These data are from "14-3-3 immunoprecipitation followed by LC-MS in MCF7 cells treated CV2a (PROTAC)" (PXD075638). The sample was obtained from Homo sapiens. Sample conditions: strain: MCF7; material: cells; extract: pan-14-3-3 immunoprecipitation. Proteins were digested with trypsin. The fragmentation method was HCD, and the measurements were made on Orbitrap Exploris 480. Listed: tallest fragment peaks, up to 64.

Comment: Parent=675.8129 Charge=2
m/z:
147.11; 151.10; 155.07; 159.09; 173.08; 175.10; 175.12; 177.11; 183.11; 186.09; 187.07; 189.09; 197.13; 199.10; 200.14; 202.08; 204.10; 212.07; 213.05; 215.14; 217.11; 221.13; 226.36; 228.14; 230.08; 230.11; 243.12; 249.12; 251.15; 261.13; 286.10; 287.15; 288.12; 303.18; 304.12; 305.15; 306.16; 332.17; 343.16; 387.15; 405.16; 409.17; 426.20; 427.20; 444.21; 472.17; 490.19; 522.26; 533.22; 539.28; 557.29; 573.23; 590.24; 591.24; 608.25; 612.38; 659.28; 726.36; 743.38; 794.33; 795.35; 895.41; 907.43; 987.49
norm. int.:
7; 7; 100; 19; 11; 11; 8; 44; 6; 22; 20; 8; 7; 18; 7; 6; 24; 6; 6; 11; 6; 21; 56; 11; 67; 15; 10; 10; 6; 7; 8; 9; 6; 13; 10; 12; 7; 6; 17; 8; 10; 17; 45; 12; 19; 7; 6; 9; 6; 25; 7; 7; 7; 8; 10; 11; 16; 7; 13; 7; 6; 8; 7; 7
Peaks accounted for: y2 204.10, y3 305.15, y6 608.25, y7 794.33, y8 907.43, b2 230.08, b3 343.16, b4 444.21, b5 557.29, b6 743.38, y2-H2O 186.09, y2-NH3 187.07, y3-NH3 288.12, y6-H2O 590.24, b2-H2O 212.07, b2-NH3 213.05, b4-H2O 426.20, b5-H2O 539.28, a2 202.08, internal-TSD-H2O 286.10, internal-TSD 304.12, internal-TSDT 405.16, internal-WTSD 490.19, imm W 159.09
What it could be:
1) DNLTLWTSDTQG [very high, 99%]
PTMs: none; Chemical formula: C57H87N15O23; Backbone bonds with an ion: 7 of 11; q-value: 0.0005; Protein match: 14-3-3 protein zeta/delta (YWHAZ, P63104); Species: Homo sapiens; Peptide ends: one end was not made by the enzyme; Residues whose order the peaks leave open: D1-N2, T7-D9, Q11-G12